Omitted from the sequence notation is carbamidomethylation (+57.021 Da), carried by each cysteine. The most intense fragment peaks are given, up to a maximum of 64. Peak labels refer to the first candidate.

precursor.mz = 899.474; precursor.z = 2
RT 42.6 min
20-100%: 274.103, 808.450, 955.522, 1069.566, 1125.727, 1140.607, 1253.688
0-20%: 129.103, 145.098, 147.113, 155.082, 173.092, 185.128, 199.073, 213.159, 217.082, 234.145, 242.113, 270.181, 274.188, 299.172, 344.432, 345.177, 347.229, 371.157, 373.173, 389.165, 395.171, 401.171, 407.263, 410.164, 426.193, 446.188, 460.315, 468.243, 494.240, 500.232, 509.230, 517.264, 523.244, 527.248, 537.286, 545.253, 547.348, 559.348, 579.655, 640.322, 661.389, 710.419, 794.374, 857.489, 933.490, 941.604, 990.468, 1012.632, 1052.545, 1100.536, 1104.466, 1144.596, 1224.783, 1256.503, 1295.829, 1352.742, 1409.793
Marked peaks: y1 = 147.113; y2 = 234.145; y3 = 347.229; y4 = 460.315; y5 = 547.348; y6 = 661.389; y7 = 808.450; y8 = 955.522; y9 = 1069.566; y10 = 1140.607; y11 = 1253.688; y12 = 1352.742; y13 = 1409.793; b2 = 173.092; b4 = 389.165; b5 = 446.188; b6 = 545.253; y1-18 = 129.103; y9-17 = 1052.545; b2-18 = 155.082; b3-18 = 242.113; b4-18 = 371.157; b6-18 = 527.248; b7-18 = 640.322; a2 = 145.098; a6 = 517.264; LA internal = 185.128; SE-18 internal = 199.073; VL internal = 213.159; SE internal = 217.082; GVL internal = 270.181; SEG internal = 274.103; LAN internal = 299.172; SEGV internal = 373.173
Peptide matches:
* ATSEGVLANFFNSLLSK - very high
Chemical formula: C81H128N20O26; Theoretical neutral mass: 1796.9309 Da; Share of listed intensity explained: 68%; From protein: Cytoplasmic dynein 1 light intermediate chain 1 (DYNC1LI1, Q9Y6G9); Location: 438-454; Taxon: Homo sapiens; Observed mass: 1796.933 Da

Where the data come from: Species sampled: Homo sapiens. Experimental condition: run type: fraction series; strain: Hep3B; material: cells; health: hepatocellular carcinoma; method: Q Exactive, data-dependent LC-MS/MS; fraction: fraction 21. Spectra were acquired by HCD fragmentation.